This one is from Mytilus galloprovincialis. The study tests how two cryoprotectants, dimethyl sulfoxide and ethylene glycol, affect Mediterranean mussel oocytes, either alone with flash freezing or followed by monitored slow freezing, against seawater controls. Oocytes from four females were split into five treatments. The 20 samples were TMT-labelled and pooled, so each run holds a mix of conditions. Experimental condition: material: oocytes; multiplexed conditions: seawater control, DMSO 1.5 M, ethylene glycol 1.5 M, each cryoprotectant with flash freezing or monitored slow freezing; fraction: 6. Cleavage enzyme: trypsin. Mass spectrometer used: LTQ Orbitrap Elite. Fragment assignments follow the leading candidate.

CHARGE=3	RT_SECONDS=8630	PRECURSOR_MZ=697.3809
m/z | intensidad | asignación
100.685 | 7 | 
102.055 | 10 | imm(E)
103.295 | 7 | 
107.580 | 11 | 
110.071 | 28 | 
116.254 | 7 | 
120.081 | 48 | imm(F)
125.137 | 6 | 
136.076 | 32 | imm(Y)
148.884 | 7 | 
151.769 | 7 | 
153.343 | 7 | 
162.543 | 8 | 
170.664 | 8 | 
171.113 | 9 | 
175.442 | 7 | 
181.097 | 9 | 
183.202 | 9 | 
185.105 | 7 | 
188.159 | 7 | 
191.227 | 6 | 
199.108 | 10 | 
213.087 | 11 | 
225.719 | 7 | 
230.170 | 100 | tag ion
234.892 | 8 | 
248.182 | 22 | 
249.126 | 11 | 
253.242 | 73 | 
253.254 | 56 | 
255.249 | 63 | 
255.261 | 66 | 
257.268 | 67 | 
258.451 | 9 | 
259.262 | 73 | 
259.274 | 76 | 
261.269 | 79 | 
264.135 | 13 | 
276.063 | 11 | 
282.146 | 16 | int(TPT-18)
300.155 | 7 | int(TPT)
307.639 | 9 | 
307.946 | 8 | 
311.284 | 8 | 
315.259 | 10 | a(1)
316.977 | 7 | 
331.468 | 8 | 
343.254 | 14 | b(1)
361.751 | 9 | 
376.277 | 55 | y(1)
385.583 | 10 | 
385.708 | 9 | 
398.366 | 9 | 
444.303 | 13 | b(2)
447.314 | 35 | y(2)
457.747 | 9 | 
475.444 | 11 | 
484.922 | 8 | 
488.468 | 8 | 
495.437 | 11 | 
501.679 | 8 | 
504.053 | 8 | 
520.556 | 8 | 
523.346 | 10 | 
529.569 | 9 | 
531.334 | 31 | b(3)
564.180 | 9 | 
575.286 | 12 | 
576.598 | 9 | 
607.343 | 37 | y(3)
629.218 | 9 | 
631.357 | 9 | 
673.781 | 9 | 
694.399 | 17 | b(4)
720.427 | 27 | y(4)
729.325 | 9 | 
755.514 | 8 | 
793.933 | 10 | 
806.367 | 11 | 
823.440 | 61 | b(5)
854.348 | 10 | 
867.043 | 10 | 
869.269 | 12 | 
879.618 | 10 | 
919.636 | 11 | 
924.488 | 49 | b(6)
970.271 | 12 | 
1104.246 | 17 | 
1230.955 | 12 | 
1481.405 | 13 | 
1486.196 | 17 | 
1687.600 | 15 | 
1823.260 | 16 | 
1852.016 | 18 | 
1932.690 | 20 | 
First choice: (+229.16)-ITSYETPTTFLC(+57.02)AK(+229.16) (0.99)
Mods: a TMT 6/10/11-plex tag on the N-terminus, carbamidomethylation on C12 and a TMT 6/10/11-plex tag on K14
Explained intensity: 31%
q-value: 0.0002
Protein: Mitochondrial ribonuclease P protein 3 (MGAL_10B007998, A0A8B6G264)
Protein positions: 541-554
Observed mass: 2089.121 Da
Residues whose order the peaks leave open: P7-F10